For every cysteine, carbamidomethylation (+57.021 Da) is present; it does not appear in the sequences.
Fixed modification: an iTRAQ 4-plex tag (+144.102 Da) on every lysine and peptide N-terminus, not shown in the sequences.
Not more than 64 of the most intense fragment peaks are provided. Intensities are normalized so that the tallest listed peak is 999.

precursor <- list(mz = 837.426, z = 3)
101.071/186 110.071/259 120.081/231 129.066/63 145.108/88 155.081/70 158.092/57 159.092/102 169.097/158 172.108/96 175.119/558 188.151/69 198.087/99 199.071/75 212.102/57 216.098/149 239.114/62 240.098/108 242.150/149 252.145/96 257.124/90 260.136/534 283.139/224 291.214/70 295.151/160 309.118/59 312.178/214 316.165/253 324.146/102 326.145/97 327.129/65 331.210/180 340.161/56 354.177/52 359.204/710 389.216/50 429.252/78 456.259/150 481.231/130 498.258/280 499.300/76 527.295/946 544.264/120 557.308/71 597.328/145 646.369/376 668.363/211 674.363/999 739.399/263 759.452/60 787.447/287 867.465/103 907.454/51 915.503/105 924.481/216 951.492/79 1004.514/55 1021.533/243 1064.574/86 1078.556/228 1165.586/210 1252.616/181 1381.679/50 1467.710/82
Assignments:
  101.071 immonium Q
  110.071 immonium H
  120.081 immonium F
  145.108 intact tag
  155.081 int. GP
  158.092 y1-NH3
  159.092 immonium W
  169.097 int. PA
  175.119 y1
  198.087 int. QS-H2O
  212.102 int. GPG
  216.098 int. QS
  242.150 int. LQ
  257.124 int. QQ
  260.136 b1
  283.139 int. PGQ
  295.151 y2-NH3
  312.178 y2
  316.165 int. PAF
  324.146 int. WH
  331.210 a2
  340.161 int. GPGQ
  354.177 int. PGQA
  359.204 b2
  389.216 int. FLQ
  429.252 int. PAFL
  456.259 b3
  481.231 y3-NH3
  498.258 y3
  499.300 a4
  527.295 b4
  557.308 int. PAFLQ
  597.328 y4
  646.369 a5
  668.363 y5
  674.363 b5
  739.399 y6
  759.452 a6
  787.447 b6
  867.465 y7
  907.454 y8-NH3
  915.503 b7
  924.481 y8
  1004.514 y9-NH3
  1021.533 y9
  1078.556 y10
  1165.586 y11
  1252.616 y12
  1467.710 y14
Hits:
1) DVPAFLQQSQSSGPGQAAVWHR, high
Monoisotopic mass: 2509.2584 Da | Residues the ladder does not order: S9-Q10

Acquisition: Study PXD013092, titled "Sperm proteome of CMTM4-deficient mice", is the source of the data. The biological material was derived from Mus musculus. The proteins were cleaved with trypsin. The experiment used Q Exactive as its mass spectrometer.